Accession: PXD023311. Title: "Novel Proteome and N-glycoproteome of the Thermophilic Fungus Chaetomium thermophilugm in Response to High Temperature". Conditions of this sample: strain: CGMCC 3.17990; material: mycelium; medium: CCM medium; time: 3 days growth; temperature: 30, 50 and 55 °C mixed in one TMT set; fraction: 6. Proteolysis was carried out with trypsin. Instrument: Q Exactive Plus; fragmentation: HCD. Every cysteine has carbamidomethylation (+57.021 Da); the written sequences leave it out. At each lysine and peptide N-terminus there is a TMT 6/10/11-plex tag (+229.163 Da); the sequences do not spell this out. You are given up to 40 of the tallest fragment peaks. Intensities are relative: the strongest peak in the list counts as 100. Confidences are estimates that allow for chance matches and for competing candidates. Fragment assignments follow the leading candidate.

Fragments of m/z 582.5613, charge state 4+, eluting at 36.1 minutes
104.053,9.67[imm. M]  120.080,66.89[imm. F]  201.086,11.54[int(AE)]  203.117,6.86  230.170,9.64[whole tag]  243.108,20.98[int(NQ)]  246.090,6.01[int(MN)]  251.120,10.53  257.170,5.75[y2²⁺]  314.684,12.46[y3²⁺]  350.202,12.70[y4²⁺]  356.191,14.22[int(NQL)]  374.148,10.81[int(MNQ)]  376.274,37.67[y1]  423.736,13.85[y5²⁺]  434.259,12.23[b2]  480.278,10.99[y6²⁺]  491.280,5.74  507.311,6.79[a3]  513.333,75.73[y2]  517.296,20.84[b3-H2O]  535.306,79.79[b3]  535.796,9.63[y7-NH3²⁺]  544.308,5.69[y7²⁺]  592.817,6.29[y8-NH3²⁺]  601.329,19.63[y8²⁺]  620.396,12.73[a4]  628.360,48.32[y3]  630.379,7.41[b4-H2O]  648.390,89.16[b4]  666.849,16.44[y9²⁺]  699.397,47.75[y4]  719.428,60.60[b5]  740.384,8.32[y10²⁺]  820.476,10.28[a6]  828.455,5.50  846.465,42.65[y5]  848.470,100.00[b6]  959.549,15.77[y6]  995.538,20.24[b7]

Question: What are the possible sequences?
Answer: GFTLAEFMNQLFAN[Deamidated]HK
Probability correct: 0.99

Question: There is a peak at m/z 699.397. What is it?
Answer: Peak m/z 699.397 -> y4: the last 4 residues (ANHK), charge 1+.